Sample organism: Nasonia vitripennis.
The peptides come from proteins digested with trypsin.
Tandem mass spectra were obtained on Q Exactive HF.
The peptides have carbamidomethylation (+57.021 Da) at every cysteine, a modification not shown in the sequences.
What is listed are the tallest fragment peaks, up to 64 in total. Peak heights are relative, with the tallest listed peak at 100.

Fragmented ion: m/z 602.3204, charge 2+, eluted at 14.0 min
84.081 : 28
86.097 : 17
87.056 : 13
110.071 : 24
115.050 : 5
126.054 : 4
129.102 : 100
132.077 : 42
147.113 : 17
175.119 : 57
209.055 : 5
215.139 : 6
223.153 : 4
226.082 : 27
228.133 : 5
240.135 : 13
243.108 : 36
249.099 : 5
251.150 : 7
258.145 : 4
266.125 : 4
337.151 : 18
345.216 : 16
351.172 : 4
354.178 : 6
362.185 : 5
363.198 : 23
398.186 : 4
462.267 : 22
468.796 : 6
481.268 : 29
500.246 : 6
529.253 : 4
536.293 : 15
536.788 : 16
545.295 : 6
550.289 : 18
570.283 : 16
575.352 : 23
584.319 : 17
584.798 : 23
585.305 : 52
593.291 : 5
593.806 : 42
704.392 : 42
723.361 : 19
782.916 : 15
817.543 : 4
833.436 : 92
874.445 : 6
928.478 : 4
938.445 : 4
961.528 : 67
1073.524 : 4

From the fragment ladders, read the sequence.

With a charge of 2+, the precursor at m/z 602.3204 amounts to 1202.626 Da as a neutral molecule.

y series (read from the C-terminus; start 19.018, water plus a proton):
y1 175.119: +156.101 = R
y3 363.198: +188.079 = a gap that could be G + M, or S + T
y4 462.267: +99.069 = V
y5 575.352: +113.085 = L/I
y6 704.392: +129.040 = E
y7 833.436: +129.044 = E
y8 961.528: +128.092 = K
Step from the final y ion to the whole peptide (MH+): 242.11 = a gap that could be N + Q

b series, N-terminal end first, starting from the mass of a proton (1.007):
b2 243.108: +242.101 = a gap that could be N + Q
b4 500.246: +257.138 = a gap that could be E + K, or R + T
b 928.478: +428.232 = residues left unassigned
The whole peptide (MH+ - H2O) lies 257.14 above the last b ion, matching a gap that could be E + K, or R + T

Given the precursor mass, the b ion at 928.478 and the y ion at 363.198 break bonds that are 87.04 apart: S
Given the precursor mass, the b ion at 928.478 and the y ion at 175.119 break bonds that are 101.04 apart: T

Combined: <gap 242.101>KEELVSTR. These steps give only the mass of each gap. Mass does not tell L from I, so L stands for either.

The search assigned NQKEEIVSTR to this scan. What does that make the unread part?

242.101 = NQ (calculated 242.102)
The peptide's calculated mass is 1202.626 Da.

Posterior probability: 0.99
Assigned peaks:
y7	833.436
y8	961.528
y1	175.119
y6	704.392
p-NH3 2+	593.806
b2	243.108
y8 2+	481.268
immonium K-NH3	84.081
b2-NH3	226.082
y5	575.352
y3	363.198
y4	462.267
immonium L/I	86.097
y9-NH3 2+	536.788
y9-H2O 2+	536.293
int KE-H2O	240.135
a1	87.056
b3-NH3	354.178
y9 2+	545.295
b4	500.246
int KE	258.145
b8	928.478